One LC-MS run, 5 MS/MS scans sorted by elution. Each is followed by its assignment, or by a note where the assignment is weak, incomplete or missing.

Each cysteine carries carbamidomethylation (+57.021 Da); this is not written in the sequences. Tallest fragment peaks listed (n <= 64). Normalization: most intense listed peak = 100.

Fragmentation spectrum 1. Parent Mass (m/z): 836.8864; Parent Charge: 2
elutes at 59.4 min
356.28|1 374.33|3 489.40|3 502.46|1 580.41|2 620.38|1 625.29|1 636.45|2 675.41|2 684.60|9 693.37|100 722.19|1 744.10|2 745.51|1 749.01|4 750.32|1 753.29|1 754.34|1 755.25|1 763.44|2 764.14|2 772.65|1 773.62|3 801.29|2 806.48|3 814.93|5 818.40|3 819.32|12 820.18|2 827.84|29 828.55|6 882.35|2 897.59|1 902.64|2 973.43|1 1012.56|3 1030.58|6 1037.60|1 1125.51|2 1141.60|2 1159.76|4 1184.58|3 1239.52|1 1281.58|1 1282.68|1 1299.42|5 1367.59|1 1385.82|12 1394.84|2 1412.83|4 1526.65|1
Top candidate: WTPEEGAEHFDINK - 0.99
Theoretical neutral mass: 1671.7529 Da
Explained peaks:
mz,ion
693.37,y12 2+
827.84,precursor-H2O 2+
1385.82,y12
684.60,y12-H2O 2+
1030.58,y9
1299.42,b11
1412.83,b12
1159.76,y10
1012.56,y9-H2O
374.33,y3
773.62,y6
1184.58,b10
489.40,y4
580.41,y10 2+
1394.84,b12-H2O

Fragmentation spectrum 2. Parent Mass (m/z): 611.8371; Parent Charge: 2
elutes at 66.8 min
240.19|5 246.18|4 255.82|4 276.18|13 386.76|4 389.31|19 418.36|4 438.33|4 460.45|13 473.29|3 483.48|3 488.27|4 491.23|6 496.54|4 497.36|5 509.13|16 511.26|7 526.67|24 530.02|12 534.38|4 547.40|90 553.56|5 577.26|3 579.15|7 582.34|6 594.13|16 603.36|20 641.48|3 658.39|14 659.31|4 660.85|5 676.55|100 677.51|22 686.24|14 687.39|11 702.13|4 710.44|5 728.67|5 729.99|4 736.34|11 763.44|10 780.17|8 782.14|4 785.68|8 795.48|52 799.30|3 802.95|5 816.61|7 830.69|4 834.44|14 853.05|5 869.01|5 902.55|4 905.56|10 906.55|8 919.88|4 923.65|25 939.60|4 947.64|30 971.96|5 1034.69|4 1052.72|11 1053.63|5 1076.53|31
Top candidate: unknown

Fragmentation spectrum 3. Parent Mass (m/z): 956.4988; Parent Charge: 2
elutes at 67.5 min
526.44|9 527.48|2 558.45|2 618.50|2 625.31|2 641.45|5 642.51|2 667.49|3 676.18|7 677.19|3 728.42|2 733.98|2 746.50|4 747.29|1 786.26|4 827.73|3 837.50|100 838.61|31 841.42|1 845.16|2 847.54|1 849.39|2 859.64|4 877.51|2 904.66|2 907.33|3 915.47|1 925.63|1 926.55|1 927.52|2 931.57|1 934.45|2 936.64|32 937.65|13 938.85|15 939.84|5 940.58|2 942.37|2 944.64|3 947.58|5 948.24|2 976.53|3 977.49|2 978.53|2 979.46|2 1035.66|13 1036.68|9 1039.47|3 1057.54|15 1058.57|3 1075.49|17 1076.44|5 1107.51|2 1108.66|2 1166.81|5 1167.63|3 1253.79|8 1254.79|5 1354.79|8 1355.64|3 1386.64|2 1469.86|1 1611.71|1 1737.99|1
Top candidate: LLDTDTSMVVPVDTHIR - 0.99
Theoretical neutral mass: 1910.9772 Da
Explained peaks:
mz,ion
837.50,y7
936.64,y8
838.61,y7 M+1
1075.49,b10
1057.54,b10-H2O
1035.66,y9
937.65,y8 M+1
1036.68,y9 M+1
526.44,y4
1354.79,y12
1076.44,b10 M+1
947.58,precursor-H2O 2+
1166.81,y10
859.64,b8-H2O
746.50,b7
976.53,b9
1058.57,b10-H2O M+1
1355.64,y12 M+1
1167.63,y10 M+1
977.49,b9 M+1
1386.64,b13
527.48,y4 M+1
877.51,b8
1737.99,b16

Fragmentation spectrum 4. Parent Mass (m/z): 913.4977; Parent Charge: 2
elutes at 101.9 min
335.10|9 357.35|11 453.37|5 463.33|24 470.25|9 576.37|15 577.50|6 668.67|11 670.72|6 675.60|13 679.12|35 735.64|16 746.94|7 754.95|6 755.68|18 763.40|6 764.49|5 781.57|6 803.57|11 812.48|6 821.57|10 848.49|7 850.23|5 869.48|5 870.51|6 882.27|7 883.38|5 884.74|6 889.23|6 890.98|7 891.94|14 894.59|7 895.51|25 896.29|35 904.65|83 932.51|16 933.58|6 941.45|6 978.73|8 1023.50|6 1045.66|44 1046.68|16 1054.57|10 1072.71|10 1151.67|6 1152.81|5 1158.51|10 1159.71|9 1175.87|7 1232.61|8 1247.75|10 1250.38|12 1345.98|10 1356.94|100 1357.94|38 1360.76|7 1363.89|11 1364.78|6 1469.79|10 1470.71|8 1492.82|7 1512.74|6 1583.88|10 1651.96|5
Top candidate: QDILPTILEQVIQCR - 0.99
Theoretical neutral mass: 1824.9768 Da
Explained peaks:
mz,ion
1356.94,y11
904.65,precursor-H2O 2+
1045.66,y8
1357.94,y11 M+1
679.12,y11 2+
463.33,y3
932.51,y7
1046.68,y8 M+1
735.64,y12 2+
576.37,y4
675.60,y5
803.57,y6
668.67,b6
357.35,b3
1363.89,b12
1345.98,b12-H2O
1158.51,y9
1469.79,y12
335.10,y2
470.25,b4
1470.71,y12 M+1
1232.61,b11-H2O
894.59,b8
1364.78,b12 M+1
763.40,b7-H2O
781.57,b7
933.58,y7 M+1
577.50,y4 M+1
1023.50,b9
1151.67,b10
453.37,b4-NH3
1152.81,b10 M+1
1651.96,b14

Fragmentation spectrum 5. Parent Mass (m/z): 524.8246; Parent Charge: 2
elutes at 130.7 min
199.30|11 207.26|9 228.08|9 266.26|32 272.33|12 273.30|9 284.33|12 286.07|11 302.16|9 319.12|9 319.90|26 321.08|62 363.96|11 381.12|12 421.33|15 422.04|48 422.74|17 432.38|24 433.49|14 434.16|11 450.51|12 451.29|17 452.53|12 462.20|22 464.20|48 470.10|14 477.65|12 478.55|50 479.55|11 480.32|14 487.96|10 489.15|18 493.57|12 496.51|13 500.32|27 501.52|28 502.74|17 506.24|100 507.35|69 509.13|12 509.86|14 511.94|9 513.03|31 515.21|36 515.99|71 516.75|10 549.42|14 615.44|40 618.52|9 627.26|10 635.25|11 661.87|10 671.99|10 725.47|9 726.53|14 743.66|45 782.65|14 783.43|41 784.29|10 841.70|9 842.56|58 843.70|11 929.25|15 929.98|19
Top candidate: no peptide assigned

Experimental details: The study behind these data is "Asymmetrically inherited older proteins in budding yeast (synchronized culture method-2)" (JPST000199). In terms of species, the sample is from Saccharomyces cerevisiae. Sample conditions: run type: fraction series; material: daughter cells; time: one synchronized cell cycle from virgin G1 cells; fraction: 3. Enzyme used for proteolysis: trypsin. Measured on LTQ Orbitrap. The fragment scans are low resolution (about ±0.5 m/z).